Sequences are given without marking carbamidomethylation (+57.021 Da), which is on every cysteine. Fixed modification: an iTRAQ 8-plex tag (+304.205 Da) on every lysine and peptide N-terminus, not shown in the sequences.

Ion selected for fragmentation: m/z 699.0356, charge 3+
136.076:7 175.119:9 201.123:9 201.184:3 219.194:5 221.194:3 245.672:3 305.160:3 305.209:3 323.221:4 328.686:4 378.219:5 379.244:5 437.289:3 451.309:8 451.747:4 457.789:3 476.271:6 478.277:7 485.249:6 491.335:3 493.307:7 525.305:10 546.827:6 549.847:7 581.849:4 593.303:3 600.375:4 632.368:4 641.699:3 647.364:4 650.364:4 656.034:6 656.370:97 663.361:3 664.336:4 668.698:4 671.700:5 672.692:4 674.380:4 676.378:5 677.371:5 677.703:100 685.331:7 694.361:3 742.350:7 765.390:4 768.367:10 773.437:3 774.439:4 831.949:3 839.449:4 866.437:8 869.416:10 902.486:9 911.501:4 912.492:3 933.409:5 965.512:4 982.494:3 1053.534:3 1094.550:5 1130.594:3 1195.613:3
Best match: GNPTVEVEVTTADGVFR
Est. probability: 99%
Modified residues: only the fixed ones | Calculated monoisotopic mass: 2094.0900 Da | Precursor error: -2.4 ppm | Intensity explained: 34% | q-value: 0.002 | Protein match: phosphopyruvate hydratase (Q5WQL9) | Residues: 2-18 | Organism: Phaeodactylum tricornutum | Order not shown by the fragments: G1-N2, P3-T4, G14-F16
Peaks accounted for:
136.076 7 none
175.119 9 y1
201.123 9 none
201.184 3 none
219.194 5 none
221.194 3 none
245.672 3 none
305.160 3 y2-NH3
305.209 3 none
323.221 4 none
328.686 4 none
378.219 5 none
379.244 5 none
437.289 3 none
451.309 8 none
451.747 4 none
457.789 3 none
476.271 6 b2
478.277 7 y4
485.249 6 none
491.335 3 none
493.307 7 none
525.305 10 none
546.827 6 none
549.847 7 none
581.849 4 none
593.303 3 y5
600.375 4 none
632.368 4 none
641.699 3 none
647.364 4 none
650.364 4 none
656.034 6 none
656.370 97 b4-H2O
663.361 3 none
664.336 4 y6
668.698 4 none
671.700 5 none
672.692 4 none
674.380 4 b4
676.378 5 none
677.371 5 none
677.703 100 none
685.331 7 none
694.361 3 none
742.350 7 none
765.390 4 y7
768.367 10 none
773.437 3 b5
774.439 4 none
831.949 3 none
839.449 4 none
866.437 8 y8
869.416 10 none
902.486 9 b6
911.501 4 none
912.492 3 none
933.409 5 none
965.512 4 y9
982.494 3 none
1053.534 3 none
1094.550 5 y10
1130.594 3 b8
1195.613 3 none

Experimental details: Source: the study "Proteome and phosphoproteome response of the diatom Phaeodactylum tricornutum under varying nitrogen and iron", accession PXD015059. Taxon: Phaeodactylum tricornutum. Sample conditions: material: cells. Digestion: trypsin. Measurements were performed with LTQ Orbitrap Velos as the instrument.